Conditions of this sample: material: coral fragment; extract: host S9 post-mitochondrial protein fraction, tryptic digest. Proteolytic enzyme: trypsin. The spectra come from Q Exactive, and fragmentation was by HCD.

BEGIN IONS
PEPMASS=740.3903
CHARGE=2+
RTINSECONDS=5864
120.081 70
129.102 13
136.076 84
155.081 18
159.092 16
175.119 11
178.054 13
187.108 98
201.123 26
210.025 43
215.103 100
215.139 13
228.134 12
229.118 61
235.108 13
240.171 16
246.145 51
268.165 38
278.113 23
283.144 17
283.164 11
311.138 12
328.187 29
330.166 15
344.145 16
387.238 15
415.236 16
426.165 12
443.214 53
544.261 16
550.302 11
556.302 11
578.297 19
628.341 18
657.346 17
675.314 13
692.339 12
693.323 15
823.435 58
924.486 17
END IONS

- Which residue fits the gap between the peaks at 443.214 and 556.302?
  The two peaks differ by 113.088; this matches leucine or isoleucine (L/I), residue mass 113.084.

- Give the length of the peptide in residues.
  Residue count: 13.

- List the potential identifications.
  {"DVIDLTPGIFYNL": "firm"}

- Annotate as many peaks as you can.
  y2 (246.145), y7 (823.435), b2 (215.103), b3 (328.187), b4 (443.214), b5 (556.302), b6 (657.346), y2-H2O (228.134), y2-NH3 (229.118), a2 (187.108), internal PG (155.081), internal LT (215.139), internal PGI (268.165), internal YN (278.113), internal FY-CO (283.144), internal FY (311.138), internal DLT (330.166), internal PGIF (415.236), internal PGIFY (578.297), internal PGIFYN (692.339), imm F (120.081), imm Y (136.076)